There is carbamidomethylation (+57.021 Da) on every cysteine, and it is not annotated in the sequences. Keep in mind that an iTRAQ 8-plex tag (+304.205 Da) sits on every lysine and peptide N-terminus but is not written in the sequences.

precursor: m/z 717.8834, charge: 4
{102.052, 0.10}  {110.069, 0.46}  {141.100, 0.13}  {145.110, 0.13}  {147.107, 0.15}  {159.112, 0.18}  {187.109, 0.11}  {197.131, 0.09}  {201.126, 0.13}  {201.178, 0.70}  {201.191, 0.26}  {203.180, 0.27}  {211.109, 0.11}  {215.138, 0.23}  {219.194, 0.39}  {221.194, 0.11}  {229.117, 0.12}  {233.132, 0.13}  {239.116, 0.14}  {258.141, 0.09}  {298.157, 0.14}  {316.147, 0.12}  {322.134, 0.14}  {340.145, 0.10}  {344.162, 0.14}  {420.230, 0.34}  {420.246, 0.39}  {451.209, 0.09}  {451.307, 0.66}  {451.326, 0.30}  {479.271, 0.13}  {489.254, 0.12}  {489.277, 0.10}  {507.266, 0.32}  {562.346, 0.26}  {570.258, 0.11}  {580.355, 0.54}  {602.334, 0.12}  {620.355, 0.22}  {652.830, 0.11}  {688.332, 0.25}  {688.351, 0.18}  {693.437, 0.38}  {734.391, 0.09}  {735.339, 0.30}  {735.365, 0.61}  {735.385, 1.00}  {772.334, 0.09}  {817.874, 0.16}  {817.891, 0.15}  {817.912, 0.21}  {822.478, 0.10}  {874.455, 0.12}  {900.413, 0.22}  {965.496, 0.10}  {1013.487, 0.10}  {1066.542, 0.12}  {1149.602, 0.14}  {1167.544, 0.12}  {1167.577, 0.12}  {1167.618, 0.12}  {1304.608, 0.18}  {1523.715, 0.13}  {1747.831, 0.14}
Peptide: DSLDPSFTHAMQLLSVEIEK
Estimated confidence: confident, 99%
Modified residues: only the fixed ones; Elemental formula: C113[13C]14H206N30[15N]2O40S; Monoisotopic mass: 2867.5200 Da; Precursor error: -5.4 ppm; Matched intensity: 39%; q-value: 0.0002; From protein: KH domain-containing, RNA-binding, signal transduction-associated protein 1 (Khdrbs1, Q91V33); Taxon: Rattus norvegicus; Observed mass: 2867.504 Da
Peaks accounted for:
- 735.385: b4
- 580.355: y2
- 110.069: immonium H
- 420.246: b1
- 693.437: y3
- 507.266: b2
- 451.326: y1
- 562.346: y2-H2O
- 620.355: b3
- 688.351: b10(2+)
- 817.891: b12(2+)
- 1747.831: b13
- 479.271: a2
- 1066.542: b7
- 489.254: b2-H2O
- 1167.577: b8
- 602.334: b3-H2O
- 652.830: b9(2+)
- 340.145: internal-HAM
- 822.478: y4
- 965.496: b15-H2O(2+)

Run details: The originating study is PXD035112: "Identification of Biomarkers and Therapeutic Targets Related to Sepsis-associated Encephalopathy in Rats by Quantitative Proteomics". Sample organism: Rattus norvegicus. Sample details: strain: Sprague-Dawley; material: whole brain tissue; time: 24 h after surgery; mixed groups: cecal ligation and puncture sepsis and sham surgery. Digest: trypsin. These spectra were measured on TripleTOF 5600.